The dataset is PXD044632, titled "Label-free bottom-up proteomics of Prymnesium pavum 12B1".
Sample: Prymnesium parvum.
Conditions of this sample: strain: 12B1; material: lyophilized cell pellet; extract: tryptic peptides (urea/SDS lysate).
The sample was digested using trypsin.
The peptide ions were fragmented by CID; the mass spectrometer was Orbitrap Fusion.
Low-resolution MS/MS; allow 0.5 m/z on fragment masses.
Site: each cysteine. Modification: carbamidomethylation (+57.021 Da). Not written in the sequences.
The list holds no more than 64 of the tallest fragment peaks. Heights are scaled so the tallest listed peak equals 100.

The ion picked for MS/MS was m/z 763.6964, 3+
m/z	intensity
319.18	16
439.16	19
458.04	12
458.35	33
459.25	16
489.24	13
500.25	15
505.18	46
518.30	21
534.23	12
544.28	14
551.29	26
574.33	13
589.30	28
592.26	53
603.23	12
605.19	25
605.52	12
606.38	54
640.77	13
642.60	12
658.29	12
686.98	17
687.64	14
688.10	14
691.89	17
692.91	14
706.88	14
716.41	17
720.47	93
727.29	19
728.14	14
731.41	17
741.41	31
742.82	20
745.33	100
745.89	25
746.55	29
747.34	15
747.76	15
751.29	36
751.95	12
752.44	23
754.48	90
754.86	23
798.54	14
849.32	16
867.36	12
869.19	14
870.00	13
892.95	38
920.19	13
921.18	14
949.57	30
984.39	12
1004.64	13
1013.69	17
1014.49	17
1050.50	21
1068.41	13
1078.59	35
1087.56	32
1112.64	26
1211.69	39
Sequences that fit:
* VLPPEQYEGVVEEDISDAGSR 0.90
Calculated monoisotopic mass: 2288.0808 Da; Precursor error: -5.9 ppm; Bonds covered: 8 of 20; Source protein: protein disulfide-isomerase (AB1Y20_015103, A0AB34K0D5); Observed mass: 2288.067 Da; Order not shown by the fragments: V1-G9, E13-I15, D17-A18, S20-R21
Annotation: 606.38 [b11^2], 592.26 [y6], 505.18 [y5], 1211.69 [b11], 892.95 [b16^2], 1078.59 [y10], 949.57 [y9], 589.30 [y11^2], 1112.64 [b10], 518.30 [b5-H2O], 1014.49 [b19^2], 1013.69 [b9], 319.18 [y3], 574.33 [y6-H2O]